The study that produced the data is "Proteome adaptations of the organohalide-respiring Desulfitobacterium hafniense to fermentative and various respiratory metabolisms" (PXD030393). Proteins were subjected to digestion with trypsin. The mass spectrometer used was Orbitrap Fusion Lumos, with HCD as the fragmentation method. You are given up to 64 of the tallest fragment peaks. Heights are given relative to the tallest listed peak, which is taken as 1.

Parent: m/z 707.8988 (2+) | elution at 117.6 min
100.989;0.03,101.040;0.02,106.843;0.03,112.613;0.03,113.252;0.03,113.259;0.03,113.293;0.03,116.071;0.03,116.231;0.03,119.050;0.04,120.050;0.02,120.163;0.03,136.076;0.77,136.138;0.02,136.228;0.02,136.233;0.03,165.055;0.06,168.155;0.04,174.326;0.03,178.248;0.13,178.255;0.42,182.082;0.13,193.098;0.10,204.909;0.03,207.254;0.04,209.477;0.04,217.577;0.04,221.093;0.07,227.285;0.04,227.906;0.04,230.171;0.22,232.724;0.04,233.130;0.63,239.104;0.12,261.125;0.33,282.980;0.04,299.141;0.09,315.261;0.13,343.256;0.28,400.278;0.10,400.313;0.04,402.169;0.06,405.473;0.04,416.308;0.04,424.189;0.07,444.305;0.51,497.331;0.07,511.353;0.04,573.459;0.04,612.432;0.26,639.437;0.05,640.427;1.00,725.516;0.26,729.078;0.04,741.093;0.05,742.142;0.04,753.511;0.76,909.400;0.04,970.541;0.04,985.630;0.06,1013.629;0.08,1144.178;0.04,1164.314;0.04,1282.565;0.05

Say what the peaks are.
- y1, 182.082
- y2, 239.104
- y3, 402.169
- b1, 343.256
- b2, 444.305
- b4, 640.427
- b5, 753.511
- b7, 1013.629
- y2-H2O, 221.093
- a1, 315.261
- a2, 416.308
- a4, 612.432
- a5, 725.516
- a7, 985.630
- int PY-CO, 233.130
- int PY, 261.125
- int PYY, 424.189
- imm(Y), 136.076
- tag ion, 230.171

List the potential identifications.
[TMT6plex]-ITPVIPYYGY, 0.99

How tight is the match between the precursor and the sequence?
Theory gives m/z 707.8946; the error is then +5.9 ppm.

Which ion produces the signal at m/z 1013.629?
m/z 1013.629, ion b7, the first 7 residues (ITPVIPY), charge 1+.

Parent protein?
Ribose-phosphate pyrophosphokinase (prs, B8FY56), residues 87 to 96.